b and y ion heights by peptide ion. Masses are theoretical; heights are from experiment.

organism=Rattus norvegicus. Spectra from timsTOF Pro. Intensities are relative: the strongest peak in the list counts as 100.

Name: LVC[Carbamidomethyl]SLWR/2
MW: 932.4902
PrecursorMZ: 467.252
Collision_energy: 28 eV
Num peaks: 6
361.198 29 y2
460.222 34 b4
474.282 43 y3
561.314 38 y4
721.345 100 y5
820.413 20 y6

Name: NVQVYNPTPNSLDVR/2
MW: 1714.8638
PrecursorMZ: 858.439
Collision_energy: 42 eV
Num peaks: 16
274.187 47 y2
342.177 88 b3
389.214 31 y3
441.246 80 b4
589.330 32 y5
604.309 100 b5
703.373 39 y6
718.352 73 b6
800.426 83 y7
901.474 69 y8
916.452 41 b8
998.527 48 y9
1112.569 8 y10
1275.633 41 y11
1374.701 39 y12
1502.760 35 y13

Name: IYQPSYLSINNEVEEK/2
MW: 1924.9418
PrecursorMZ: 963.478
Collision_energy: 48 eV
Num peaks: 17
277.155 69 b2
405.198 96 y3
405.213 70 b3
504.266 100 y4
633.309 60 y5
747.352 28 y6
752.361 48 b6
861.395 62 y7
865.445 47 b7
952.477 33 b8
974.479 41 y8
1061.511 26 y9
1065.562 44 b9
1174.595 67 y10
1424.690 16 y12
1521.743 73 y13
1521.758 46 b13

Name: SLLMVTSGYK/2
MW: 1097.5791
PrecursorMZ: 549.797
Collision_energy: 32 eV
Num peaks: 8
314.207 67 b3
454.230 58 y4
544.316 8 b5
555.277 61 y5
645.364 69 b6
654.346 49 y6
785.386 100 y7
898.470 85 y8

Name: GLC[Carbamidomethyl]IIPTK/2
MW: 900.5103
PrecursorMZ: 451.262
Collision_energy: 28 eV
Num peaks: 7
248.160 78 y2
331.143 62 b3
345.213 100 y3
444.228 38 b4
458.297 47 y4
571.381 86 y5
731.412 88 y6

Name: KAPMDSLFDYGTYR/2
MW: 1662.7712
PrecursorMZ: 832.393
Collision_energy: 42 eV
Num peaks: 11
496.251 69 y4
543.260 35 b5
630.292 15 b6
659.315 100 y5
774.342 49 y6
921.410 41 y7
1005.471 19 b9
1034.494 55 y8
1121.526 21 y9
1236.553 34 y10
1464.646 66 y12

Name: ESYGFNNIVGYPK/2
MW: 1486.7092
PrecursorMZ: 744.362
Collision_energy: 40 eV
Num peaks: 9
407.229 100 y3
464.250 53 y4
563.319 90 y5
790.446 31 y7
904.489 65 y8
1024.473 27 b9
1051.557 52 y9
1108.579 82 y10
1271.642 91 y11

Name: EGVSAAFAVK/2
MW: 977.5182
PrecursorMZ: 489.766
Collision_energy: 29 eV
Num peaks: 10
246.181 77 y2
286.140 29 b3
373.172 45 b4
464.287 57 y4
535.324 36 y5
606.361 67 y6
693.393 100 y7
733.352 23 b8
792.461 34 y8
849.483 31 y9

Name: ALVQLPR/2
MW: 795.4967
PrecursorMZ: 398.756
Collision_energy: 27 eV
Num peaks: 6
272.172 35 y2
284.197 22 b3
385.256 58 y3
412.255 15 b4
513.314 100 y4
612.383 54 y5

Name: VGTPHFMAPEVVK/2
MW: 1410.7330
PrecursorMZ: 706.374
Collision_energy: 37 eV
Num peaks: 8
246.181 77 y2
492.257 66 b5
639.325 72 b6
773.423 11 y7
841.403 84 b8
920.491 66 y8
1067.498 38 b10
1166.566 100 b11